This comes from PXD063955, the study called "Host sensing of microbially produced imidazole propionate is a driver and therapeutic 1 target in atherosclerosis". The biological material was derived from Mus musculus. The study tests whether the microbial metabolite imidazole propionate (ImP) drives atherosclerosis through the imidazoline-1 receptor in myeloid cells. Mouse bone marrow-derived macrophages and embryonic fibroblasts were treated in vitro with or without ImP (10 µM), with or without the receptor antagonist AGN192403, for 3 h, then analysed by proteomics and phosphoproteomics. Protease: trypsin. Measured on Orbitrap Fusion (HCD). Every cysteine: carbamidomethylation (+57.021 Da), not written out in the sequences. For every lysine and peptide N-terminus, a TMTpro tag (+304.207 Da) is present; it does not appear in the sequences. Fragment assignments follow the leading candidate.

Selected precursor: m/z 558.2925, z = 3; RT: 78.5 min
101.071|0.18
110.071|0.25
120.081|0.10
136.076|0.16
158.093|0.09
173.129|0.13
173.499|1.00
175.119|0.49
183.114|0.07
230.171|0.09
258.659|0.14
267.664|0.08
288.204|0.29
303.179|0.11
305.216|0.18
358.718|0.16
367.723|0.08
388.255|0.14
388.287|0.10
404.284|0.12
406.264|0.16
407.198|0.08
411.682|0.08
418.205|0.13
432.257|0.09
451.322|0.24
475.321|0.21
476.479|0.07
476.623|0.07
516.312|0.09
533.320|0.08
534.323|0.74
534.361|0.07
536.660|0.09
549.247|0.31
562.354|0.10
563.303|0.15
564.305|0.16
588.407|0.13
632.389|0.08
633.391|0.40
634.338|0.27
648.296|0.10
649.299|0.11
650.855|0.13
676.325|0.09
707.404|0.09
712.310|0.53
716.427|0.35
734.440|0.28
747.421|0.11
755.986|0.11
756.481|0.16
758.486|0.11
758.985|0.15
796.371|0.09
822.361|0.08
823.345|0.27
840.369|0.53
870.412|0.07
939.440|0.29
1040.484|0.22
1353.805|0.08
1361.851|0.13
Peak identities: 175.119 -> y1 +R, 418.205 -> y3 +QD, 549.247 -> y4 +M, 712.310 -> y5 +Y, 840.369 -> y6 +Q, 939.440 -> y7 +V, 1040.484 -> y8 +T, 406.264 -> b1 +T, 534.323 -> b2 +Q, 633.391 -> b3 +V, 734.440 -> b4 +T, 158.093 -> y1-NH3, 822.361 -> y6-H2O, 823.345 -> y6-NH3, 411.682 -> y6-H2O++, 516.312 -> b2-H2O, 716.427 -> b4-H2O, 101.071 -> Imm-Q, 136.076 -> Imm-Y, 305.216 -> whole tag
Proposed peptides: {"TQVTVQYMQDR": "99%"}
Elemental formula: C65[13C]7H118N18[15N]2O23S
Error: -1.1 ppm
Intensity explained: 47%
Cleavages seen: 9 of 10
Neutral mass: 1671.856 Da
Stretches of unproven order: Q9-D10
Likely also present: GLLLTGHEDGTVR, 3+, precursor 557.98. Ions: 432.257 -> y4, 475.321 -> b2, 588.407 -> b3, 676.325 -> y6, 870.412 -> y8